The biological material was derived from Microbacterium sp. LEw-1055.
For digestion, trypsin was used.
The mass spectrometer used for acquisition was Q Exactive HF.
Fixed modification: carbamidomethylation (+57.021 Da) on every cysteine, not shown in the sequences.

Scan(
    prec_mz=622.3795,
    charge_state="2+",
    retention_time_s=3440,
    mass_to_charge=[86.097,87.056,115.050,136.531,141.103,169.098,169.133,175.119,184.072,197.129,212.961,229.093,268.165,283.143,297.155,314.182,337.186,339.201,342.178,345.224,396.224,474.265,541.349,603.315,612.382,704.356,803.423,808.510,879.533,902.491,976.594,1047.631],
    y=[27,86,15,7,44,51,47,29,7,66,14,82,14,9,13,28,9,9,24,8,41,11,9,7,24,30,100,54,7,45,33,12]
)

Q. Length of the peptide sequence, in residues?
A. Residue count: 13.

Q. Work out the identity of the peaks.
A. y1 at 175.119 | y5 at 541.349 | y6 at 612.382 | y8 at 808.510 | y9 at 879.533 | y10 at 976.594 | y11 at 1047.631 | b2 at 197.129 | b3 at 268.165 | a2 at 169.133 | int PAPA at 337.186 | int APVA at 339.201

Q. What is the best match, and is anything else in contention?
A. VPAPAPVAVAPVR 99%
Further peaks fit a co-eluting peptide: GGNLVVTEEGIR/2 at m/z 622.34, with b2 at 115.050 | b3 at 229.093 | b4 at 342.178 | y3 at 345.224 | y4 at 474.265 | y6 at 704.356 | y7 at 803.423 | y8 at 902.491